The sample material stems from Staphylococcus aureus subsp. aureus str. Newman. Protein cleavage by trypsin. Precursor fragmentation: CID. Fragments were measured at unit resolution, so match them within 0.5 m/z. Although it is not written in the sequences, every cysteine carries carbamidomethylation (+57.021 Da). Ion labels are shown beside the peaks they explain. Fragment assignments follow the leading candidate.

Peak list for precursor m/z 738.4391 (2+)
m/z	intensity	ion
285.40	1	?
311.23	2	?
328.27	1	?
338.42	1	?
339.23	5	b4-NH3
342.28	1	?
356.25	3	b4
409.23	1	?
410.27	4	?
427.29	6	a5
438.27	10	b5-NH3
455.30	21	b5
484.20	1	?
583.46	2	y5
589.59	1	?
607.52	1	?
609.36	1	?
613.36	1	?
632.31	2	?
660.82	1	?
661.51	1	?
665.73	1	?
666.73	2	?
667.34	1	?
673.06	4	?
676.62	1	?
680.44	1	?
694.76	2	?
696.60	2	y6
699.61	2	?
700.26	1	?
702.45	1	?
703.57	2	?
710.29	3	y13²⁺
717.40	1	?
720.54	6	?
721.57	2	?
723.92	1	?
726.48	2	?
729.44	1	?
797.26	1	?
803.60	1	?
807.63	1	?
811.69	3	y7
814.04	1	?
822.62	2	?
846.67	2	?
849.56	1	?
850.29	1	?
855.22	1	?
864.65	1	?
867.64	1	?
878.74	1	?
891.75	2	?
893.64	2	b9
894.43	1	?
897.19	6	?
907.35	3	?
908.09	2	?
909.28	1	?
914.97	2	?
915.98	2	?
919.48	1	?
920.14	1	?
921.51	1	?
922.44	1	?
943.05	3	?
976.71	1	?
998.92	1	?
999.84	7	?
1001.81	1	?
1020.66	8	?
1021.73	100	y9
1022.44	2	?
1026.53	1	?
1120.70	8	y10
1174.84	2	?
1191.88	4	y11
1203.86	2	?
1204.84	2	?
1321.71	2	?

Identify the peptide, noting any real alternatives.
1) GNIAVPLDLPALFK[+8.0142]: firm

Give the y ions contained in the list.
y5, y6, y7, y9, y10, y11 and y13.

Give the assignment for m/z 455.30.
The ion b5 accounts for m/z 455.30: the first 5 residues (GNIAV), charge 1+.

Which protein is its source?
Putative long chain fatty acid-CoA ligase VraA (NWMN_2506, A0A0H3KAL4), residues 373 to 386.